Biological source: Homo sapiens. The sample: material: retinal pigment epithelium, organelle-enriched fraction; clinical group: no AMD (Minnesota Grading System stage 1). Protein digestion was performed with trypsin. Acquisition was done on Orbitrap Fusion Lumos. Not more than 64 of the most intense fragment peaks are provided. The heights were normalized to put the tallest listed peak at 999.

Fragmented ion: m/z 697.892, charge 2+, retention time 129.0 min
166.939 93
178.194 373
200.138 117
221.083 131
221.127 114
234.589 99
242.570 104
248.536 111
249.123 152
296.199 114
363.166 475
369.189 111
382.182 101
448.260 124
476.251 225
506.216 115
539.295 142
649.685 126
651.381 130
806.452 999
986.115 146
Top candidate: TFNLIPAVGLNVH
Confidence: almost certain, 99%
Formula: C65H103N17O17; Cleavages seen: 6 of 12; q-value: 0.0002; Protein match: Large ribosomal subunit protein uL4m (MRPL4, Q9BYD3); Protein positions: 239-251; Protein's organism: Homo sapiens; Measured neutral mass: 1393.769 Da; Cleavage: one end was not made by the enzyme
Explained peaks:
m/z 369.189: y3
m/z 539.295: y5
m/z 806.452: y8
m/z 249.123: b2
m/z 363.166: b3
m/z 476.251: b4
m/z 221.127: a2